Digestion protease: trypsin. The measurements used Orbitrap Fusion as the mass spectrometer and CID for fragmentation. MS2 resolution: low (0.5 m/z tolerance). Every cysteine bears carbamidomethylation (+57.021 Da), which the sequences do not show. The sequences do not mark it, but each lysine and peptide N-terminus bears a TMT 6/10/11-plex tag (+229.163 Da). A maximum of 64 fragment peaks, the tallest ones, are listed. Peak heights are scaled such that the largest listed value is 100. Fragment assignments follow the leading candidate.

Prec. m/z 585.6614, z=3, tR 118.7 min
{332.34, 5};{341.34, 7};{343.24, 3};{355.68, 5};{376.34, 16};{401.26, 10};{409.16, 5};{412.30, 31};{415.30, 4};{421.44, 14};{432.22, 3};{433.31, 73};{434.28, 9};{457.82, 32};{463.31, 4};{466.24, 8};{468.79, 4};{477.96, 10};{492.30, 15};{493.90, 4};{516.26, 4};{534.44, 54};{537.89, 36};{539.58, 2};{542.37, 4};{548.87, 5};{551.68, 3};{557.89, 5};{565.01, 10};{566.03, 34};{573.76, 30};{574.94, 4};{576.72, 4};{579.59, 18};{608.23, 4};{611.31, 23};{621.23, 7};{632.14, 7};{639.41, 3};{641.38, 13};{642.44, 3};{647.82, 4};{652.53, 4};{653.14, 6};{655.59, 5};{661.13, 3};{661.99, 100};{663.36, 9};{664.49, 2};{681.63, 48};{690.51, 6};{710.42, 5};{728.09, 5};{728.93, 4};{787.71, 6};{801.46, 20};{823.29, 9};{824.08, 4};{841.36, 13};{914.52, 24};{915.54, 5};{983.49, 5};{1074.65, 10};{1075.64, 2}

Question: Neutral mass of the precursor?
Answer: The value is 1753.962 Da, the product of (m/z − 1.00728) and 3.

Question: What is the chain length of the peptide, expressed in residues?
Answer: Its length is 12 residues.

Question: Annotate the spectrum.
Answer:
mz,ion
376.34,y(1)
433.31,y(2)
534.44,y(3)
841.36,y(5)
421.44,y(5)²⁺
477.96,y(6)²⁺
557.89,y(7)²⁺
728.09,y(11)²⁺
542.37,b(4)
641.38,b(5)
801.46,b(6)
401.26,b(6)²⁺
914.52,b(7)
457.82,b(7)²⁺
1074.65,b(8)
537.89,b(8)²⁺
611.31,b(9)²⁺
661.99,b(10)²⁺
690.51,b(11)²⁺
415.30,y(2)-H2O
663.36,y(4)-H2O
681.63,y(4) or b(11)-H2O²⁺
434.28,y(2)+i
642.44,b(5)+i
915.54,b(7)+i
1075.64,b(8)+i

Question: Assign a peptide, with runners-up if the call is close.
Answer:
#1 ALAGVCICFTGK, 0.99

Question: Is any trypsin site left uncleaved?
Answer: There are none.

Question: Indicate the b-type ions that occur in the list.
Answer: b4, b5, b6, b7, b8, b9, b10 and b11.